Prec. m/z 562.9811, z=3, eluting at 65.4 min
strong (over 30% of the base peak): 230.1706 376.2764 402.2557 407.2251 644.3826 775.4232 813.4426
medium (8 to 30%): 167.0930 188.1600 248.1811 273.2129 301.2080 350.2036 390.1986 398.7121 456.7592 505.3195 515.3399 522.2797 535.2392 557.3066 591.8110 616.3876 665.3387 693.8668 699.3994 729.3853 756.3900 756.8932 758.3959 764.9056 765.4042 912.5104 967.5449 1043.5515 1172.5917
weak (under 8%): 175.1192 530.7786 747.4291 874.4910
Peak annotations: 644.38 is b4 | 230.17 is whole tag | 407.23 is y4^2 | 376.28 is y1 | 813.44 is y4 | 775.42 is b5 | 402.26 is b2 | 515.34 is b3 | 522.28 is y6^2 | 505.32 is y2 | 350.20 is y3^2 | 456.76 is y5^2 | 557.31 is precursor-NH3^3 | 301.21 is b1 | 699.40 is y3 | 912.51 is y5 | 616.39 is a4 | 1043.55 is y6 | 693.87 is y9^2 | 591.81 is b8^2 | 398.71 is y4-NH3^2 | 273.21 is a1 | 1172.59 is y7 | 747.43 is a5 | 874.49 is b6
Candidate: (+229.16)-ATLEMVNH(+57.02)EK(+229.16)
P(correct): 0.90
Other possibilities: none
Modifications: a TMT 6/10/11-plex tag on the N-terminus, carbamidomethylation on H8 and a TMT 6/10/11-plex tag on K10; Elemental formula: C67[13C]8H125N17[15N]2O22S; Monoisotopic mass: 1685.9176 Da; Precursor error: +2.3 ppm; Observed mass: 1685.921 Da; Order taken from the database: none

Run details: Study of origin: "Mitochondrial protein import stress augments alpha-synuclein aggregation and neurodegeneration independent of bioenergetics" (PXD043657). This sample is of Mus musculus origin. Experimental condition: material: spinal cord, Triton X-100 insoluble fraction; extract: 0.5% Triton X-100 insoluble fraction. Proteolytic enzyme: trypsin. Instrument of acquisition: Orbitrap Fusion Lumos.